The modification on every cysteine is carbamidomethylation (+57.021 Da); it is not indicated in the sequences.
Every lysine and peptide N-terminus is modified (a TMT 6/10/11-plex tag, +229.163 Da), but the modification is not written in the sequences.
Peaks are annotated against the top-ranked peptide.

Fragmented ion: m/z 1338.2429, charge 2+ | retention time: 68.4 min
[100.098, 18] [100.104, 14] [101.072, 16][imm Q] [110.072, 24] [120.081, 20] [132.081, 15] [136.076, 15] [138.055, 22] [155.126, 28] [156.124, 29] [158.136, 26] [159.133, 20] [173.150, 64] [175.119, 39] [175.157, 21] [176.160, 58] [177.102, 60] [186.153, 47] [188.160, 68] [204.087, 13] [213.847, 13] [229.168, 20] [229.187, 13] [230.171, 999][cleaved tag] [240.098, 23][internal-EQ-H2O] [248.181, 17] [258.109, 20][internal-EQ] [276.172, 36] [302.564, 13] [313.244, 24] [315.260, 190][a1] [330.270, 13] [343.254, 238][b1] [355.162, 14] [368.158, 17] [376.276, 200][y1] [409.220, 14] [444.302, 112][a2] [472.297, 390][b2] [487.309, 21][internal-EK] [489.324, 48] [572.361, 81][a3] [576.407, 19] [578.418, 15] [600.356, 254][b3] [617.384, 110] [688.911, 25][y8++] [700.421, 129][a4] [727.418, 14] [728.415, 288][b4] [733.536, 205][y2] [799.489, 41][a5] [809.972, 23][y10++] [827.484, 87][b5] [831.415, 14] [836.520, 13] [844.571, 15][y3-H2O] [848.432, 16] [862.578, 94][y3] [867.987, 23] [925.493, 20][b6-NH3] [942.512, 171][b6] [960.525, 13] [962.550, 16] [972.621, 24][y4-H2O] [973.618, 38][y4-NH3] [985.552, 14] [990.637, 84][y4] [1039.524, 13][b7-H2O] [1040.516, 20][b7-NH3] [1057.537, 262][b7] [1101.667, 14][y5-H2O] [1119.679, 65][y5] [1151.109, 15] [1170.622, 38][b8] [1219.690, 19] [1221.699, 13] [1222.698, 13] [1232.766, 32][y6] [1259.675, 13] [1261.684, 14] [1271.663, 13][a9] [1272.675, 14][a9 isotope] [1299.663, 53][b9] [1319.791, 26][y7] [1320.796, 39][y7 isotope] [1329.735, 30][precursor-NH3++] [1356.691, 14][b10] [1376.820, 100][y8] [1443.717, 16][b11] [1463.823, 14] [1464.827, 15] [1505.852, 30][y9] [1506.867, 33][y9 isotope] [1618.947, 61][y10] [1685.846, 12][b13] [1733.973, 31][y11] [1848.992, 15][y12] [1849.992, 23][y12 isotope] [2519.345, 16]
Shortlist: {"LEQQVDDLEGSLEQEKK": "confident, 99%"}
PTMs: only the fixed ones; Monoisotopic mass: 2674.4634 Da; Error: +2.9 ppm; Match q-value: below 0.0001; Precursor neutral mass: 2674.471 Da; Order taken from the database: none

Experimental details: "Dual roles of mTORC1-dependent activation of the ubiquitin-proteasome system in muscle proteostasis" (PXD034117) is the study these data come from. Sample from Mus musculus. The sample: material: skeletal muscle. Proteins were proteolysed with trypsin. Spectra were acquired on Q Exactive HF.